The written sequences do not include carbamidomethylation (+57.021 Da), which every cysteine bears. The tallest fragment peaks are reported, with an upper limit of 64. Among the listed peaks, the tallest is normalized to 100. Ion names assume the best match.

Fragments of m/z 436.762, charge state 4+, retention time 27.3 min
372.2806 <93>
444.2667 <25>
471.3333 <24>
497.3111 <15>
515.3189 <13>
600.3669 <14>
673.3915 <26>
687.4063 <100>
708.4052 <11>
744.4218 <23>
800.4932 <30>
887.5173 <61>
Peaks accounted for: 471.3333 [y4]; 600.3669 [y5]; 687.4063 [y6]; 800.4932 [y7]; 887.5173 [y8]; 444.2667 [y8^2]; 515.3189 [b5]; 673.3915 [b7]; 744.4218 [b8]; 497.3111 [b5-H2O]
Best candidate: KIVSSTGALSLSEVPKK (0.99)
Modified residues: none
Molecular formula: C77H138N20O25
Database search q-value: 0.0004

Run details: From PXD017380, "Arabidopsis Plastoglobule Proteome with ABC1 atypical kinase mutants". Organism of origin: Arabidopsis thaliana. The study asks how loss of ABC1 atypical kinases changes the protein composition of chloroplast plastoglobules and thylakoids in Arabidopsis. Wild type and null mutants abc1k1, abc1k3 and abc1k6 were grown on soil, and plastoglobule and thylakoid proteins were separated on two gels (biological replicates). Each lane was cut into gel slices and analysed by label-free LC-MS/MS. Recorded for this sample: strain: Col-0; time: 2.5 weeks growth; medium: soil, 16 hour photoperiod. Digestion: trypsin. Run on Q Exactive.